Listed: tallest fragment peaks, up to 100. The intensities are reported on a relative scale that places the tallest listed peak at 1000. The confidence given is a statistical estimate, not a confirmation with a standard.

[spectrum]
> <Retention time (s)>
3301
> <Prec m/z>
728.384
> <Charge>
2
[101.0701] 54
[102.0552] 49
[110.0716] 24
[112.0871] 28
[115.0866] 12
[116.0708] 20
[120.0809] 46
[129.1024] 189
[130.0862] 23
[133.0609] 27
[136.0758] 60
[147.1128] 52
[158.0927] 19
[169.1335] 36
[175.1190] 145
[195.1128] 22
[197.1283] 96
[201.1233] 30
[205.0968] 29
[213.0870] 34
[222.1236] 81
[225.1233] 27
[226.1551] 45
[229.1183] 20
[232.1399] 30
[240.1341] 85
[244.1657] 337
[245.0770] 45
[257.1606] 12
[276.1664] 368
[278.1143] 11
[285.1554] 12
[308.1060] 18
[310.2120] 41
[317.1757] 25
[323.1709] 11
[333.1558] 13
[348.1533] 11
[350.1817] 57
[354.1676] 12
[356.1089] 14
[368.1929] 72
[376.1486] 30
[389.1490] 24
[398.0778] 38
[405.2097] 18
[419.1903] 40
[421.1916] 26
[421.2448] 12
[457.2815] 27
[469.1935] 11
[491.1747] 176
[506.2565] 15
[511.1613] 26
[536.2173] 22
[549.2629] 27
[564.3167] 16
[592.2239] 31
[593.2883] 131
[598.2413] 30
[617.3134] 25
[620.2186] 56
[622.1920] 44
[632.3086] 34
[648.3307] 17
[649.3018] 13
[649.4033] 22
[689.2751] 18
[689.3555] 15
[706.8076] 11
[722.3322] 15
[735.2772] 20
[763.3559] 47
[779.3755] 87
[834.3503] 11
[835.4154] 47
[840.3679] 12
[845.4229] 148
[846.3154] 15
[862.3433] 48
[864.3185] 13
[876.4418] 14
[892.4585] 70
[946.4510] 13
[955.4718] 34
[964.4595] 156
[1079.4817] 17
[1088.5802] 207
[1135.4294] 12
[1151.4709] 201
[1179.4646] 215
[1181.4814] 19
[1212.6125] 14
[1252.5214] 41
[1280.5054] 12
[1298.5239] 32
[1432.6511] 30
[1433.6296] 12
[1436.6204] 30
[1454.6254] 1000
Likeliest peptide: (pyro)-QKQPVLFC(cam)IDPK (99%)
Formula: C67H106N16O18S
Calculated monoisotopic mass: 1454.7592 Da
Matched intensity: 28%
Cleavages seen: 7 of 11
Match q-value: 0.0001
Species: Schistosoma mansoni
Precursor neutral mass: 1454.753 Da
Stretches of unproven order: Q1-K2, P4-V5, C8-D10
Interpreted peaks:
244.1657	y2
1088.5802	y9
129.1024	y1-H2O
779.3755	y6
240.1341	b2
222.1236	b2-H2O
368.1929	b3
892.4585	y7
350.1817	b3-H2O
101.0701	immonium Q
147.1128	y1
120.0809	immonium F
226.1551	y2-H2O
310.2120	PVL internal
632.3086	y5
457.2815	PVLF internal
421.1916	LFC(cam) internal
617.3134	PVLFC(cam) internal
389.1490	C(cam)ID internal
130.0862	y1-NH3
536.2173	FC(cam)ID internal
564.3167	b5
1212.6125	b10

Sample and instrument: The sample analysed here came from Schistosoma mansoni. Proteins were digested with trypsin.